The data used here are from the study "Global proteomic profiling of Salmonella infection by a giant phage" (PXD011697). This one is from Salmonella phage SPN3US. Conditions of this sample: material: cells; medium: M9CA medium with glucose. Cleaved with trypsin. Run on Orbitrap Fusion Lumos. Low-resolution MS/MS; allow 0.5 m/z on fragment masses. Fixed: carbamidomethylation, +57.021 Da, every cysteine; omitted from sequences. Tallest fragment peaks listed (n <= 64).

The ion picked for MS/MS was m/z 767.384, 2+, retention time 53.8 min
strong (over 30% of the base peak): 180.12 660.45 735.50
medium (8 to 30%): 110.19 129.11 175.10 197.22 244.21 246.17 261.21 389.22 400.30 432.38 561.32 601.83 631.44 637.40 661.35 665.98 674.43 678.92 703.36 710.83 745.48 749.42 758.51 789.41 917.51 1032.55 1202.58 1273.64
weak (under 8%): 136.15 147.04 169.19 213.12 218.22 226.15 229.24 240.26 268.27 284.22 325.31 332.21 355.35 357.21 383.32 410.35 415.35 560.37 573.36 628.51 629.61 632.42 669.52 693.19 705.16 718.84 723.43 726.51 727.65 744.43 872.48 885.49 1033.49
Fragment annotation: 175.10 (y1+), 246.17 (y2+), 432.38 (y4+), 561.32 (y5+), 674.43 (y6+), 789.41 (y7+), 917.51 (y8+), 1032.55 (y9+), 573.36 (y10++), 1202.58 (y11+), 601.83 (y11++), 1273.64 (y12+), 637.40 (y12++), 710.83 (y13++), 261.21 (b2+), 332.21 (b3+), 389.22 (b4+), 745.48 (b7+), 229.24 (y2-NH3+), 357.21 (y3-H2O+), 415.35 (y4-NH3+), 758.51 (prec-H2O++), 1033.49 (y9+ isotope)
Sequence: IM(ox)AGLDKDIEGEAR
Confidence: confident, 99%
Runners-up: none
Mods: oxidation on M2; Molecular formula: C63H108N18O24S; Theoretical neutral mass: 1532.7505 Da; Explained intensity: 42%; Bond coverage: 12 of 13; Neutral mass: 1532.753 Da; Order not fixed by the main ion series: G11-E12